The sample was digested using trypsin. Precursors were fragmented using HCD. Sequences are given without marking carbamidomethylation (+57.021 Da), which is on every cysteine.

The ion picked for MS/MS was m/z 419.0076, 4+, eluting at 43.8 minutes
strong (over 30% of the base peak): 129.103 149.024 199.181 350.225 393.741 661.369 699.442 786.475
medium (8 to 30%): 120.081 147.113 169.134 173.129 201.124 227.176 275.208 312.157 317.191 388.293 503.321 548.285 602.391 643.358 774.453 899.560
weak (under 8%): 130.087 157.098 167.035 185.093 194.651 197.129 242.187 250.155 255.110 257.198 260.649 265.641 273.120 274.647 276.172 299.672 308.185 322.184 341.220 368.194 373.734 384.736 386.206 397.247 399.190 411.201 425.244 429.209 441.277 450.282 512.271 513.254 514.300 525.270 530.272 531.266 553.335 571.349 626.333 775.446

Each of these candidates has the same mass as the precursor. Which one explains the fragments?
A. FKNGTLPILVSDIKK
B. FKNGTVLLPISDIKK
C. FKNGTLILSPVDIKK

Choice C, FKNGTLILSPVDIKK.

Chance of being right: 99%
Peak annotations: 147.113: y1; 275.208: y2; 388.293: y3; 194.651: y3^2; 503.321: y4; 602.391: y5; 699.442: y6; 350.225: y6^2; 786.475: y7; 393.741: y7^2; 899.560: y8; 450.282: y8^2; 276.172: b2; 548.285: b5; 274.647: b5^2; 661.369: b6; 774.453: b7; 643.358: b12^2; 129.103: y1-H2O; 130.087: y1-NH3; 257.198: y2-H2O; 341.220: y6-H2O^2; 384.736: y7-H2O^2; 441.277: y8-H2O^2; 530.272: b5-H2O; 265.641: b5-H2O^2; 322.184: b6-H2O^2; 157.098: internal SP-CO; 169.134: internal PV-CO; 173.129: internal LS-CO; 185.093: internal SP; 197.129: internal PV; 199.181: internal LI-CO; 201.124: internal LS; 227.176: internal LI; 242.187: internal IK; 255.110: internal NGT-H2O; 273.120: internal NGT; 312.157: internal PVD; 386.206: internal NGTL; 397.247: internal LSPV; 399.190: internal SPVD; 425.244: internal PVDI; 553.335: internal PVDIK; 120.081: immonium F